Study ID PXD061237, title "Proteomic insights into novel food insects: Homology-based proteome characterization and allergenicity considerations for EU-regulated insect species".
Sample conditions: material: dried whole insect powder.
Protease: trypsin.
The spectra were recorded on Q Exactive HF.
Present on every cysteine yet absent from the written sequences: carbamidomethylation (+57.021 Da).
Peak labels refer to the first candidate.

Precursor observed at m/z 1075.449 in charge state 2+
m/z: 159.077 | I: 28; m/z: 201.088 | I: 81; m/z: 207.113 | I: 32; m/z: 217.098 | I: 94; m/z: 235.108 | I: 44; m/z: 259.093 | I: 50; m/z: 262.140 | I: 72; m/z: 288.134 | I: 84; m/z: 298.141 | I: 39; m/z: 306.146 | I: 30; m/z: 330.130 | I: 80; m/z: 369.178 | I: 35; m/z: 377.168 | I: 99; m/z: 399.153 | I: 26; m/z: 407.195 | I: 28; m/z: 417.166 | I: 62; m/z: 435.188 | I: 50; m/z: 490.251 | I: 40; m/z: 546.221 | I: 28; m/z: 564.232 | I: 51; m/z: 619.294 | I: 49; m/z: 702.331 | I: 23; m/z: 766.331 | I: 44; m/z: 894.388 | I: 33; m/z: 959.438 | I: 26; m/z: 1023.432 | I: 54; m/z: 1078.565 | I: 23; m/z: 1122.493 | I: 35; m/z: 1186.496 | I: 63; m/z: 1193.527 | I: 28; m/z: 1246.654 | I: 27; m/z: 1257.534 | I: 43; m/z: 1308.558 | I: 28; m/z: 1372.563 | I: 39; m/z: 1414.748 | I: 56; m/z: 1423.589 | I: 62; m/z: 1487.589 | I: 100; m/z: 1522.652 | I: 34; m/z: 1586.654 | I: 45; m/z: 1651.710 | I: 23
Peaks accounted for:
262.140,y2
377.168,y3
490.251,y4
619.294,y5
766.331,y6
894.388,y7
1023.432,y8
1186.496,y9
1257.534,y10
1372.563,y11
1487.589,y12
1586.654,y13
235.108,b2
306.146,b3
435.188,b4
564.232,b5
702.331,y6-CH4SO
959.438,y8-CH4SO
1122.493,y9-CH4SO
1193.527,y10-CH4SO
1308.558,y11-CH4SO
1423.589,y12-CH4SO
1522.652,y13-CH4SO
1651.710,y14-CH4SO
217.098,b2-H2O
288.134,b3-H2O
546.221,b5-H2O
207.113,a2
407.195,a4
159.077,int. SA
201.088,int. AE
259.093,int. EE
330.130,int. AEE
417.166,int. SAEE
Best hit: FSAEEVDDAYEQM(ox)EIDDK
P(correct): 0.99
Monoisotopic mass: 2148.8681 Da | Cleavages seen: 15 of 17 | Protein match: Myosin regulatory light chain (A0A9E7YWL6) | Position in protein: 163-180 | Measured neutral mass: 2148.883 Da | Order not shown by the fragments: F1-S2, D17-K18